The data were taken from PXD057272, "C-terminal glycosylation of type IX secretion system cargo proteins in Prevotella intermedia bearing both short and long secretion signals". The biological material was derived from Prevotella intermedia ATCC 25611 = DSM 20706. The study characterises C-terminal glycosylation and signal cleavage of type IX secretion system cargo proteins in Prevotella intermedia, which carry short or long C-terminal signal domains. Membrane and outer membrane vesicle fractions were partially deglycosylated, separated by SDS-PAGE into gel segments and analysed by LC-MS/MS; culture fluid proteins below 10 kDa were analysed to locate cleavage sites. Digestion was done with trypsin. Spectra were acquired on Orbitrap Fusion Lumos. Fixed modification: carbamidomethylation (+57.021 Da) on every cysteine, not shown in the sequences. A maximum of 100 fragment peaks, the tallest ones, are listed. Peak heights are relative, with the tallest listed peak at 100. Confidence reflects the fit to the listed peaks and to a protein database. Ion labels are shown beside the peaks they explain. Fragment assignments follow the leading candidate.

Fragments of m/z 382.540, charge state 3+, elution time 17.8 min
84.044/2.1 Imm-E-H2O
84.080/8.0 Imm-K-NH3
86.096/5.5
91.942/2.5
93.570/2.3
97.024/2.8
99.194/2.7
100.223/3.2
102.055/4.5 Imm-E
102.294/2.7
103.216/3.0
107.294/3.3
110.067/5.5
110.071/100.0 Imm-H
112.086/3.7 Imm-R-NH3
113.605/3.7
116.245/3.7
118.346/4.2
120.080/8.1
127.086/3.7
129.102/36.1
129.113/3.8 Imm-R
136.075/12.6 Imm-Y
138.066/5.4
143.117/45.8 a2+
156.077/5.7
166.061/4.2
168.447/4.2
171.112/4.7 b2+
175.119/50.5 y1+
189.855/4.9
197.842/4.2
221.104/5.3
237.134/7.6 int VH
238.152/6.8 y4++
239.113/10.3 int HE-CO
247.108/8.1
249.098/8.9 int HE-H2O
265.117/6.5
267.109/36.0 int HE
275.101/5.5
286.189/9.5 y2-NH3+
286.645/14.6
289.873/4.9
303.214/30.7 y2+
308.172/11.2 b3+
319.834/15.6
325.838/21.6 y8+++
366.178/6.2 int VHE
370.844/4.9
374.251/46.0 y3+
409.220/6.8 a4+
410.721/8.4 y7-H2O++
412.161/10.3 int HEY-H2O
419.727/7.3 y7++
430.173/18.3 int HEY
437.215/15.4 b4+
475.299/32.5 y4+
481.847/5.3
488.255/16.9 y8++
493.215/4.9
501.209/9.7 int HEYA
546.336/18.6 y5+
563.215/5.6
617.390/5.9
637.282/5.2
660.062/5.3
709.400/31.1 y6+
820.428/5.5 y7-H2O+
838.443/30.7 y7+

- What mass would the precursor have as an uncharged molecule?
  Subtract 1.00728 from the m/z and multiply the result by 3: 1144.598 Da.

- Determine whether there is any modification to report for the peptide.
  No, none.

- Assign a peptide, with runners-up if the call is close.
  AVHEYATAKR
P(correct): 0.99